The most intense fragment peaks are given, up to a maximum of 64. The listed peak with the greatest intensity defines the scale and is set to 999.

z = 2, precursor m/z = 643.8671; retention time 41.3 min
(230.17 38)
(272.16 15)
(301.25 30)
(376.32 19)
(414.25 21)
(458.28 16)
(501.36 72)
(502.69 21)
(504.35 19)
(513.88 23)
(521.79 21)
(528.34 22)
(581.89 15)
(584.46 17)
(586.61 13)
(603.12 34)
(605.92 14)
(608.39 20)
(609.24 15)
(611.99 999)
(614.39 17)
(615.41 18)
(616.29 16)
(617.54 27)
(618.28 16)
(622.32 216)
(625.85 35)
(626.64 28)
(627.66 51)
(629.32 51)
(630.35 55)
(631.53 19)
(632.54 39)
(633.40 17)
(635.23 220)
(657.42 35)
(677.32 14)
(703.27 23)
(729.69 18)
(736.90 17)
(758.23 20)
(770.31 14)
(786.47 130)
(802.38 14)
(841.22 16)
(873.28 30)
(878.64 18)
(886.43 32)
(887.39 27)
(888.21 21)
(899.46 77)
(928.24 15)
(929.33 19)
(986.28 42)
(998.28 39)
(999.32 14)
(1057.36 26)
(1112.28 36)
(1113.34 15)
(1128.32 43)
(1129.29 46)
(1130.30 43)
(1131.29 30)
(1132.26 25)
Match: [TMT6plex]-ALNEEIVNR
Confidence: confident
Modifications: a TMT 6/10/11-plex tag on the N-terminus
Formula: C52[13C]4H96N15[15N]O18
Share of listed intensity explained: 17%
Precursor neutral mass: 1285.720 Da
Order not shown by the fragments: V7-R9
What each peak is:
301.25,b1
414.25,b2
501.36,y4
528.34,b3
629.32,a4
630.35,y5
631.53,y5 M+1
657.42,b4
786.47,b5
873.28,y7
899.46,b6

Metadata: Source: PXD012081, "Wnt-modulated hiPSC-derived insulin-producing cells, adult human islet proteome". In terms of species, the sample is from Homo sapiens. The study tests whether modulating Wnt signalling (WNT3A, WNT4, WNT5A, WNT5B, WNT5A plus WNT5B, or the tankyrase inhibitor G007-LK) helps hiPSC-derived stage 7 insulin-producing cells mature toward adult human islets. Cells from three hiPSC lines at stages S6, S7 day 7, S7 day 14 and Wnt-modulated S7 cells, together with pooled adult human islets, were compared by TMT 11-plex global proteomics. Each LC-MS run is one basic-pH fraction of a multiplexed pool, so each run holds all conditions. Sample conditions: run type: fraction series; material: hiPSC-derived pancreatic endocrine cells and adult pancreatic islets (mixed in TMT pool); extract: basic pH reversed-phase peptide fraction. The enzyme used for digestion was trypsin. The mass spectrometer used was Orbitrap Fusion, with CID as the fragmentation method. MS2 resolution: low (0.5 m/z tolerance).